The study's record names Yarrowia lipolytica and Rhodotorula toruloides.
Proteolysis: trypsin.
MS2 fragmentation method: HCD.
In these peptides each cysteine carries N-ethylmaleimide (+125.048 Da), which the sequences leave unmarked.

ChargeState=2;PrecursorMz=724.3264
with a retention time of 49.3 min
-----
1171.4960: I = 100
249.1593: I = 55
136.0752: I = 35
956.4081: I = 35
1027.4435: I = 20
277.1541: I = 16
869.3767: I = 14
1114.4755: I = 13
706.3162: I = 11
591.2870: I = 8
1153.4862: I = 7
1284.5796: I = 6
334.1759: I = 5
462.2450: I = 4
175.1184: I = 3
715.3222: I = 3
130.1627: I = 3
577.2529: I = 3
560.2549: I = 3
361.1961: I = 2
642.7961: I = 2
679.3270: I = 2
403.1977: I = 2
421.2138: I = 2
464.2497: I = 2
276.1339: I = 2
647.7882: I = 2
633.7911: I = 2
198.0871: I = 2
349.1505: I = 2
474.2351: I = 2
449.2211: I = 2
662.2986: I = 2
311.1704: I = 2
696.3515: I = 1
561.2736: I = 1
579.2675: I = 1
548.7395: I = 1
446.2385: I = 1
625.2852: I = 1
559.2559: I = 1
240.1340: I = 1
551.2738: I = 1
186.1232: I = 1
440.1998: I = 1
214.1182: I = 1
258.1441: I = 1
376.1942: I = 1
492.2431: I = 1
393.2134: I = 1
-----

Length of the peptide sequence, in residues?
Residues: 12.

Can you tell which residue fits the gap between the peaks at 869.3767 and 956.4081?
A gap of 87.0314 fits serine (S), residue mass 87.0320.

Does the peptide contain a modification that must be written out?
Nope.

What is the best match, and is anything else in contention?
YLGSASYDETWR [high, 99%]

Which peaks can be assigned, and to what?
1171.4960: y10; 249.1593: a2; 136.0752: imm Y; 956.4081: y7; 1027.4435: y8; 277.1541: b2; 869.3767: y6; 1114.4755: y9; 706.3162: y5; 591.2870: y4; 1153.4862: y10-H2O; 1284.5796: y11; 334.1759: b3; 462.2450: y3; 175.1184: y1; 715.3222: p-H2O++; 577.2529: y10-H2O++; 361.1961: y2; 642.7961: y11++; 403.1977: b4-H2O; 464.2497: a5; 633.7911: y11-H2O++; 474.2351: b5-H2O; 548.7395: y9-H2O++; 240.1340: int. LGS-H2O; 258.1441: int. LGS; 492.2431: b5

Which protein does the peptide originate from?
RHTO0S13e02454g1_1 (RHTO0S_13e02454g, A0A061BBW7, Rhodotorula toruloides), residues 285 to 296; it is shared, with other genes numbering 3.

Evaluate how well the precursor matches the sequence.
Error in ppm: -2.3 (calculated m/z 724.3281).

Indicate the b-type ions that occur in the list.
b2, b3 and b5.